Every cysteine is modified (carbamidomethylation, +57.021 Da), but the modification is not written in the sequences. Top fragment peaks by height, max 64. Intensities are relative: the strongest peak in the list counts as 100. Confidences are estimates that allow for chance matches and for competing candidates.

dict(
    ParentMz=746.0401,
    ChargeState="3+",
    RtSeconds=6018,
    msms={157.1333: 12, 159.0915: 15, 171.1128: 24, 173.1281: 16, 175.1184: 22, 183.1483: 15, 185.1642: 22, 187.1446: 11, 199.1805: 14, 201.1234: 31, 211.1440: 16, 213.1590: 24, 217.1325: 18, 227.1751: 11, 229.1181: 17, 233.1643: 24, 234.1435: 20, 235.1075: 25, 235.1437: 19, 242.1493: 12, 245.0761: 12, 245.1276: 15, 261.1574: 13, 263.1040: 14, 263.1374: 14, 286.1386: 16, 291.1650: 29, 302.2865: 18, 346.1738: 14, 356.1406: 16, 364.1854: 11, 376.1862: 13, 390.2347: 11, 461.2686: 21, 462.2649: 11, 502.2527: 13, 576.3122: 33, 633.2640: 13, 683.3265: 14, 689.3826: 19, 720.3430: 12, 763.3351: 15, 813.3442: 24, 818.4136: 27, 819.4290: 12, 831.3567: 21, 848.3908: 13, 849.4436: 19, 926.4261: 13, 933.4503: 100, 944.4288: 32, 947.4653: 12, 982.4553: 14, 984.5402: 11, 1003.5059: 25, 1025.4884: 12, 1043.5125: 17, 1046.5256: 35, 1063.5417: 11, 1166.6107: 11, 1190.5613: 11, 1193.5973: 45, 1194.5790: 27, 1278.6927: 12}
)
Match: VADEMSPTLVFIDEIDAVGSK
Probability: 99%
Calculated monoisotopic mass: 2235.0981 Da
Matched intensity: 53%
Cleavages seen: 14 of 20
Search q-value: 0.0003
From protein: AAA+ ATPase domain-containing protein (Esi_0453_0018, D7G1N3)
Location: 279-299
Residues whose order the peaks leave open: V1-A2, E4-S6, P7-T8, I15-D16, S20-K21
Assigned peaks: 234.1435: y2, 291.1650: y3, 390.2347: y4, 461.2686: y5, 689.3826: y7, 818.4136: y8, 933.4503: y9, 1046.5256: y10, 1193.5973: y11, 171.1128: b2, 286.1386: b3, 633.2640: b6, 831.3567: b8, 944.4288: b9, 1043.5125: b10, 1190.5613: b11, 813.3442: b8-H2O, 926.4261: b9-H2O, 1025.4884: b10-H2O, 185.1642: int(LV-CO), 201.1234: int(ID-CO), 213.1590: int(LV), 229.1181: int(ID), 233.1643: int(FI-CO), 245.0761: int(DE), 261.1574: int(FI), 376.1862: int(FID)

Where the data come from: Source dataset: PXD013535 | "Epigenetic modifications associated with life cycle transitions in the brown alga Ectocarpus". Sample from Ectocarpus siliculosus. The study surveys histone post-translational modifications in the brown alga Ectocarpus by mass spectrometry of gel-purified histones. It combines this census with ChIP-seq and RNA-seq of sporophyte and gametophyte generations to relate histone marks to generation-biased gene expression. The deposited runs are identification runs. Cleavage enzyme: trypsin. The mass spectrometer used was Q Exactive HF-X, with HCD as the fragmentation method.